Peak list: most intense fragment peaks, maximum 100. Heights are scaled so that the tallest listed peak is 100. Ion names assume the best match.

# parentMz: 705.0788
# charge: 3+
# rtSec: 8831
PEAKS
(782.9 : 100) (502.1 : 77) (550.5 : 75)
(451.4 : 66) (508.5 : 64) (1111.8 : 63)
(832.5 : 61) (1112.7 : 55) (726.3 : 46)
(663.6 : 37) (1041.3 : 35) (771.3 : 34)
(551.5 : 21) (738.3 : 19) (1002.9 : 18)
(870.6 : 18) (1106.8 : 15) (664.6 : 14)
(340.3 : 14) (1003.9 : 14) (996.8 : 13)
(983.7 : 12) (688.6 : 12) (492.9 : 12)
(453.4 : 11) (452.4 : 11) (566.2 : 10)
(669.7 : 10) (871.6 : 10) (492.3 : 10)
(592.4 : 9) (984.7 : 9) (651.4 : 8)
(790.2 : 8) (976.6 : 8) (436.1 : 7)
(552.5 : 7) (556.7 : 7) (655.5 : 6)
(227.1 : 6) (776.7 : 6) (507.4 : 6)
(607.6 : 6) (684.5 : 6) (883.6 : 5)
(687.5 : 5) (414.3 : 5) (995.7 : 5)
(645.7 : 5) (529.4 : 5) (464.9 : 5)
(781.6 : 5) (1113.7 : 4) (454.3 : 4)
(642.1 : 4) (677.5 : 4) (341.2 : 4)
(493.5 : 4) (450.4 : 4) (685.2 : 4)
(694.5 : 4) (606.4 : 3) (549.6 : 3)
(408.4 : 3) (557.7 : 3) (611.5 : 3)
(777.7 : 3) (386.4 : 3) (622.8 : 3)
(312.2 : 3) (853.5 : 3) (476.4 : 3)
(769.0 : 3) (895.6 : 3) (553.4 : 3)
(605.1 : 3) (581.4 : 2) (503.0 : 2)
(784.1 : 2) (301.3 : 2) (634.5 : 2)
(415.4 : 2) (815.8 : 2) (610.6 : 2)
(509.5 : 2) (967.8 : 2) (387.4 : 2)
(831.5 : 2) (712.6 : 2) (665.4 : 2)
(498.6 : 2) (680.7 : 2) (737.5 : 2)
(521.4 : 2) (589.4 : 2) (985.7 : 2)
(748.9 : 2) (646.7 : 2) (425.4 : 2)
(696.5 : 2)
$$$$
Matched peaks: 451.4 y(1) +K[TMTpro], 550.5 y(2) +V, 663.6 y(3) +I, 776.7 y(4) +I, 453.4 y(5)++ +E, 1002.9 y(6) +P, 502.1 y(6)++, 566.2 y(7)++ +Q, 521.4 b(2) +[TMTpro]-TD, 684.5 b(3) +Y, 870.6 b(4) +W, 983.7 b(5) +L, 1111.8 b(6) +Q, 669.7 b(8)++ +PE, 726.3 b(9)++ +I, 782.9 b(10)++ +I, 452.4 y(1) isotope, 551.5 y(2) isotope, 664.6 y(3) isotope, 777.7 y(4) isotope, 871.6 b(4) isotope, 984.7 b(5) isotope, 1003.9 y(6) isotope, 1112.7 b(6) isotope
Shortlist:
- [TMTpro]-TDYWLQPEIIVK[TMTpro] - 99%
PTMs: a TMTpro tag on the N-terminus and a TMTpro tag on K12; Formula: C88[13C]14H159N17[15N]4O26; Species: Homo sapiens; Residues the ladder does not order: T1-D2

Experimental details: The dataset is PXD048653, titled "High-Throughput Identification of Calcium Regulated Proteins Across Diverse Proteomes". The sample was obtained from Homo sapiens. HEK293T lysate mixed with EGTA, CaCl2, MgCl2 or both, heated 42-62 °C, soluble fraction collected; reduced, alkylated, SP3 cleanup, LysC/trypsin digestion, TMTpro labelling, fractionation; Orbitrap Eclipse LC-MS/MS. Conditions of this sample: strain: HEK293T; material: cell lysate, soluble fraction after heating; treatment: thermal gradient 42-62 °C (PISA). Proteins were subjected to digestion with trypsin. Instrument used: Orbitrap Eclipse. Fragmentation used: CID. Low-resolution MS/MS; allow 0.5 m/z on fragment masses.